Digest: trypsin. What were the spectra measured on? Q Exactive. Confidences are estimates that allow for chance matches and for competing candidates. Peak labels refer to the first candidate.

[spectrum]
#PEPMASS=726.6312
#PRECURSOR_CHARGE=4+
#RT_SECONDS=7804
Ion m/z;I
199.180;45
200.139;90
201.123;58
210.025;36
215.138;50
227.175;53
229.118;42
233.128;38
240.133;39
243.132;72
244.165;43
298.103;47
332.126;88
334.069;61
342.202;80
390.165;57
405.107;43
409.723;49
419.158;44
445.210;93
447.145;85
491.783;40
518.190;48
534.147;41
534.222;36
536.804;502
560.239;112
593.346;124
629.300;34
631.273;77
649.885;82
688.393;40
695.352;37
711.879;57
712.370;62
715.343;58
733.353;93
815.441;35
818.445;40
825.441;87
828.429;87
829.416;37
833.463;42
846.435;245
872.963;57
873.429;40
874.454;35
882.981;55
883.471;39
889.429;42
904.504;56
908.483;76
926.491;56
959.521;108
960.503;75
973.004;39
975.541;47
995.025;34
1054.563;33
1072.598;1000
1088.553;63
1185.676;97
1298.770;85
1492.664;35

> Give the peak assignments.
[(833.463, "y7"), (904.504, "y8 +A"), (975.541, "y9 +A"), (1072.598, "y10 +P"), (536.804, "y10^2+"), (1185.676, "y11 +I"), (593.346, "y11^2+"), (1298.770, "y12 +L"), (649.885, "y12^2+"), (815.441, "y15^2+ +CDI"), (872.963, "y16^2+ +D"), (908.483, "y17^2+ +A"), (973.004, "y18^2+ +E"), (200.139, "b2 +AK"), (733.353, "b7"), (846.435, "b8 +I"), (959.521, "b9 +L"), (1088.553, "b10 +E"), (1492.664, "b14"), (629.300, "b6-NH3"), (715.343, "b7-H2O"), (828.429, "b8-H2O"), (829.416, "b8-NH3"), (818.445, "a8"), (199.180, "int. IL-CO"), (201.123, "int. SI"), (215.138, "int. LT"), (227.175, "int. IL"), (229.118, "int. DI"), (240.133, "int. PAA"), (243.132, "int. LE"), (332.126, "int. CDI"), (334.069, "int. DCD"), (342.202, "int. DIL"), (390.165, "int. PYE"), (405.107, "int. ADCD"), (445.210, "int. CDIL"), (534.222, "int. PYEGS")]

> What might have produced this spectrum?
AKPYEGSILEADCDILIPAASEKQLTK 0.99

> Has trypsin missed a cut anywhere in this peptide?
The missed-cleavage count is 1, with no cut after K23.

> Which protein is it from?
Glutamate dehydrogenase 1, mitochondrial (GLUD1, P00367, Homo sapiens), residues 364 to 390.